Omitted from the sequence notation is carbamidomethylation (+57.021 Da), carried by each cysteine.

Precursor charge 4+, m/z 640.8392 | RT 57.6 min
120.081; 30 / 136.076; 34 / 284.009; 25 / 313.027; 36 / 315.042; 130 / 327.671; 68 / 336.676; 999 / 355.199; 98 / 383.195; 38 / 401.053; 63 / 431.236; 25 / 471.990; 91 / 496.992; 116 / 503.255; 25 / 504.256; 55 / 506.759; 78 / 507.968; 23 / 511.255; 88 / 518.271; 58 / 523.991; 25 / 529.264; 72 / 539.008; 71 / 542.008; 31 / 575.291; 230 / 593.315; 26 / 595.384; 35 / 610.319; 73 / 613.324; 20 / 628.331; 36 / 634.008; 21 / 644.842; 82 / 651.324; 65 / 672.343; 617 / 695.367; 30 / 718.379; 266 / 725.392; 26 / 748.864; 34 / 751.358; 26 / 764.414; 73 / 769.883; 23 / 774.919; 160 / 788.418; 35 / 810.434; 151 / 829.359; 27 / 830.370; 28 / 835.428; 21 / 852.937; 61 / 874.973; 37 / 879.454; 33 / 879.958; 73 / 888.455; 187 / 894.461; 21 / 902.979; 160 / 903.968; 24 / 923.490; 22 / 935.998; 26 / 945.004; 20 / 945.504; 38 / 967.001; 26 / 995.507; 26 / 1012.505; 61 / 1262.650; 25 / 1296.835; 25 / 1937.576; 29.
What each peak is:
y4: 431.236
y5: 518.271
y6: 575.291
y7: 672.343
y7++: 336.676
y12++: 644.842
y13++: 718.379
y14++: 774.919
y15++: 810.434
y17++: 902.979
y18++: 967.001
b5: 529.264
b6: 628.331
b10: 1012.505
b14++: 788.418
b15++: 852.937
b16++: 888.455
b17++: 945.004
y7-H2O++: 327.671
y17-NH3++: 894.461
b4-H2O: 383.195
b5-H2O: 511.255
b6-H2O: 610.319
b16-H2O++: 879.454
b16-NH3++: 879.958
b17-H2O++: 935.998
internal LPGS: 355.199
internal FREA: 504.256
F immonium: 120.081
b17++ M+1: 945.504
Suggested sequence: EGTIQVQGQALFFREALPGSGQAR
Chance of being right: 0.99
Calculated mass: 2559.3194 Da
Share of listed intensity explained: 74%
Protein's organism: Homo sapiens
Neutral mass: 2559.328 Da

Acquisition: The sample analysed here came from Homo sapiens. The protease here was trypsin. Fragmentation = HCD.